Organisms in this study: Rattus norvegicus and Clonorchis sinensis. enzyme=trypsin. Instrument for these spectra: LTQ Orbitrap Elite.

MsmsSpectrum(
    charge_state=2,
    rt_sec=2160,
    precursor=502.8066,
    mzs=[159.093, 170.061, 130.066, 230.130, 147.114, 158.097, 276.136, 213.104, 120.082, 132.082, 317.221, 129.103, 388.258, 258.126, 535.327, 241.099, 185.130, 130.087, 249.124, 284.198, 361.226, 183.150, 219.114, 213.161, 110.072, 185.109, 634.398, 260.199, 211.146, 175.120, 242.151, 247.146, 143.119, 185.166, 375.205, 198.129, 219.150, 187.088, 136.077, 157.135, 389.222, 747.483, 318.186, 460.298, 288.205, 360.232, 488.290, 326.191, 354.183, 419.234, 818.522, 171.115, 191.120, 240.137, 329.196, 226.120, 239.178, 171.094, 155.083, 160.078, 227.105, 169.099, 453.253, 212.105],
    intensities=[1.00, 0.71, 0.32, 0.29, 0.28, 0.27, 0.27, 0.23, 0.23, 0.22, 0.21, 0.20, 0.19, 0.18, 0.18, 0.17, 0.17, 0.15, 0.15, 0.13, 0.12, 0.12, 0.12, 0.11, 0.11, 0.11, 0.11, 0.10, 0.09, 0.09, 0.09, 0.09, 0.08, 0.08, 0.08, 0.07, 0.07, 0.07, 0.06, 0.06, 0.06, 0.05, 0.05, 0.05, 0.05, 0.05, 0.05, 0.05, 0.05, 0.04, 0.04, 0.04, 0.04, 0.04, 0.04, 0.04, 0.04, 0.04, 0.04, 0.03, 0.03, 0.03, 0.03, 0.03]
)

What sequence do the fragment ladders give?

The neutral mass of the precursor (m/z 502.8066, 2+) is 1003.599 Da.

y ions read from the C-terminal end; the starting point is water plus a proton (19.018):
y1 147.114: +128.096 = K
y2 260.199: +113.085 = L/I
y3 317.221: +57.022 = G
y4 388.258: +71.037 = A
y5 535.327: +147.069 = F
y6 634.398: +99.071 = V
y7 747.483: +113.085 = L/I
y8 818.522: +71.039 = A
Last y -> MH+ (whole peptide): 186.08 = W

The spectrum matches WALVFAGIK, whose calculated mass is 1003.585 Da. The mass differences alone cannot distinguish L from I.

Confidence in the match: 0.99
Peak assignments: 147.11 y1, 260.20 y2, 317.22 y3, 388.26 y4, 535.33 y5, 634.40 y6, 747.48 y7, 818.52 y8, 258.13 b2, 129.10 y1-H2O, 130.09 y1-NH3, 230.13 a2, 242.15 internal AGI, 276.14 internal FAG, 284.20 internal ALV, 318.19 internal VFA, 360.23 internal LVF, 375.21 internal VFAG, 389.22 internal FAGI, 120.08 imm F, 159.09 imm W